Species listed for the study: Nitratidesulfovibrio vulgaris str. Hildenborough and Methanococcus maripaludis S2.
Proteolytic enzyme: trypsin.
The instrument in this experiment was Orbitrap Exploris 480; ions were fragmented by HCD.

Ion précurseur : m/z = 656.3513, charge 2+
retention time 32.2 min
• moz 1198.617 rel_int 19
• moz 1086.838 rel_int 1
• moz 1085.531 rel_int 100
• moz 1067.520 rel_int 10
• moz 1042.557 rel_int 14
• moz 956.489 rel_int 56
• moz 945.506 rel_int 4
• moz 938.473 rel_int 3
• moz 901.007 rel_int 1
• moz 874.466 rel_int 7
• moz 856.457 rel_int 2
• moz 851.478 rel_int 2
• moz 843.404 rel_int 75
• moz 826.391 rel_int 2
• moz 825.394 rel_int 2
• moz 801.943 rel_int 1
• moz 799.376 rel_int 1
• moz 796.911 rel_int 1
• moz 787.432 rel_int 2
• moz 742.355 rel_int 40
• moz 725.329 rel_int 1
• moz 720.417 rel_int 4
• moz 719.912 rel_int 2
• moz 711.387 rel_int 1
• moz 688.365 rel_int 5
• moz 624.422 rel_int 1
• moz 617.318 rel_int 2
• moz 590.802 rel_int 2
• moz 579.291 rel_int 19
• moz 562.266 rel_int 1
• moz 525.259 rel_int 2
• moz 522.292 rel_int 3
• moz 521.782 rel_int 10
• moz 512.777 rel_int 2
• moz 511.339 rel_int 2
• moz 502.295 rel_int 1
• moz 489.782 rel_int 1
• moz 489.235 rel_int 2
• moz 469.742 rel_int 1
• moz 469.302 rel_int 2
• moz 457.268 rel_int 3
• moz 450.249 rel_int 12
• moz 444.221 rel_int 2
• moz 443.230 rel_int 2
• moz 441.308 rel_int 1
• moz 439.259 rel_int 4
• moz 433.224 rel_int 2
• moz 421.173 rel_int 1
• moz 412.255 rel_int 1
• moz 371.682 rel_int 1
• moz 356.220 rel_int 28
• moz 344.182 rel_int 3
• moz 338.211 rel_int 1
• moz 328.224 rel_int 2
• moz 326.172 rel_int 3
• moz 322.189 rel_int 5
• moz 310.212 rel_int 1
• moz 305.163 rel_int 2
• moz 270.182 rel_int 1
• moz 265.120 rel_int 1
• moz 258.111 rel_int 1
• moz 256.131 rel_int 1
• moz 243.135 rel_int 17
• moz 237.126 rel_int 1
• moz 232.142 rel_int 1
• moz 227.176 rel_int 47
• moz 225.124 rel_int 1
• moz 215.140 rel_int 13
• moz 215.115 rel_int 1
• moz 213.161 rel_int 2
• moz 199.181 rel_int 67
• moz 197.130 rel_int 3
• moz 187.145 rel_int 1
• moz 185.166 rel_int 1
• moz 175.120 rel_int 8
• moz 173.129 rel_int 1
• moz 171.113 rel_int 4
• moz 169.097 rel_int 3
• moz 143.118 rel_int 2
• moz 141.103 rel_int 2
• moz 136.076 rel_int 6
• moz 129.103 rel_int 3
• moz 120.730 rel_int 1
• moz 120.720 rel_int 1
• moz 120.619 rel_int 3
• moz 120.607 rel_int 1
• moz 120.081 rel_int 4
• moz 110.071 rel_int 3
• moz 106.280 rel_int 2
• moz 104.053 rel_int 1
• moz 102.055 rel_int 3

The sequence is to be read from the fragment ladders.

For precursor m/z 656.3513 and charge 2+: neutral mass 1310.688 Da.

y series, reading in from the C-terminus, initial value water plus a proton (19.018):
y1 175.120: +156.102 = R
y2 322.189: +147.069 = F
y3 450.249: +128.060 = Q
y4 579.291: +129.042 = E
y5 742.355: +163.064 = Y
y6 843.404: +101.049 = T
y7 956.489: +113.085 = L/I
y8 1085.531: +129.042 = E
y9 1198.617: +113.086 = L/I
Between the last y ion and the whole peptide (MH+): 113.08 = L/I

b ladder (N-terminus first), start = proton (1.007):
b2 227.176: +226.169 = tentatively L/I + L/I
b3 356.220: +129.044 = E
b4 469.302: +113.082 = L/I

Answer: the peptide is ILELTYEQFR, with calculated mass 1310.687 Da. These steps cannot tell L from I.

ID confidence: near certain, 99%
Explained peaks: 102.055 -> immonium E, 120.081 -> immonium F, 136.076 -> immonium Y, 175.120 -> y1, 187.145 -> int. LT-CO, 197.130 -> int. LT-H2O, 199.181 -> a2, 215.140 -> int. LT, 225.124 -> int. LE-H2O, 227.176 -> b2, 237.126 -> int. TY-CO, 243.135 -> int. LE, 258.111 -> int. EQ, 265.120 -> int. TY, 305.163 -> y2-NH3, 322.189 -> y2, 326.172 -> int. ELT-H2O, 328.224 -> a3, 338.211 -> b3-H2O, 344.182 -> int. ELT, 356.220 -> b3, 371.682 -> y5++, 421.173 -> int. YEQ, 433.224 -> y3-NH3, 441.308 -> a4, 450.249 -> y3, 457.268 -> int. LELT, 469.302 -> b4, 469.742 -> y7-H2O++, 562.266 -> y4-NH3, 579.291 -> y4, 590.802 -> y9-H2O++, 725.329 -> y5-NH3, 742.355 -> y5, 825.394 -> y6-H2O, 843.404 -> y6, 938.473 -> y7-H2O, 956.489 -> y7, 1067.520 -> y8-H2O, 1085.531 -> y8, 1198.617 -> y9
Likely co-fragmented peptide: GLVPASVADDLVR, charge 2, m/z 656.37; its peaks: 171.113 -> b2, 270.182 -> b3, 688.365 -> y6, 787.432 -> y7, 874.466 -> y8, 945.506 -> y9, 1042.557 -> y10